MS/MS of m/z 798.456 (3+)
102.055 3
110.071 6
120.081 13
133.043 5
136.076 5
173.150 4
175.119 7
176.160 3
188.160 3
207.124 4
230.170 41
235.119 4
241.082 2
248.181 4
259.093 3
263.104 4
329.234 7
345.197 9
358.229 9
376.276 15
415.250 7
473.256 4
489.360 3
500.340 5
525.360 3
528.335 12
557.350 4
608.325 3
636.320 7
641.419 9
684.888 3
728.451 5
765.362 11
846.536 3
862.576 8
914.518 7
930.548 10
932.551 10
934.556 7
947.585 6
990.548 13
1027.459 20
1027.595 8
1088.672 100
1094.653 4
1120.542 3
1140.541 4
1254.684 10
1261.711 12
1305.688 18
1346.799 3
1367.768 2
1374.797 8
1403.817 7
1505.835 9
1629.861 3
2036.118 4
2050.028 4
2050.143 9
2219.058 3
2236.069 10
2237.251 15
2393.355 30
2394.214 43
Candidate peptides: {"[+229.1629]-QGILSFDLSDPEK[+229.1629]EK[+229.1629]": "99%"}
Formula: C99[13C]12H180N21[15N]3O33
Share of listed intensity explained: 49%
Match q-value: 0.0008
Neutral mass: 2392.346 Da
Order taken from the database: F6-D7, L8-D10, P11-E12, K13-E14
Identified fragments:
376.276,y1 +K[+229.1629]
862.576,y3 +K[+229.1629]E
1088.672,y5 +PE
1403.817,y8 +LSD
2036.118,y14
358.229,b1 +[+229.1629]-Q
415.250,b2 +G
528.335,b3 +I
641.419,b4 +L
728.451,b5 +S
990.548,b7 +FD
1305.688,b10 +LSD
500.340,a3
2393.355,parent
102.055,imm(E)
120.081,imm(F)
230.170,whole tag

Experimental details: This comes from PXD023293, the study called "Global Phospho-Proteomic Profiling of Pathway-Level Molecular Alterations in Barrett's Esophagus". The biological material was derived from Homo sapiens. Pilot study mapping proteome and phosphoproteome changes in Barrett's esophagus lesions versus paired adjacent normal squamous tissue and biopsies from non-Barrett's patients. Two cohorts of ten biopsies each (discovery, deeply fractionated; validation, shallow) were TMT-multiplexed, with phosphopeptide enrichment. Experimental condition: material: esophageal biopsy; multiplexed: Barrett's esophagus, paired adjacent normal and non-Barrett's control biopsies. Enzyme: trypsin. Spectra were acquired on Q Exactive HF-X. Fragment peaks have been charge-reduced to 1+ wherever their charge could be determined.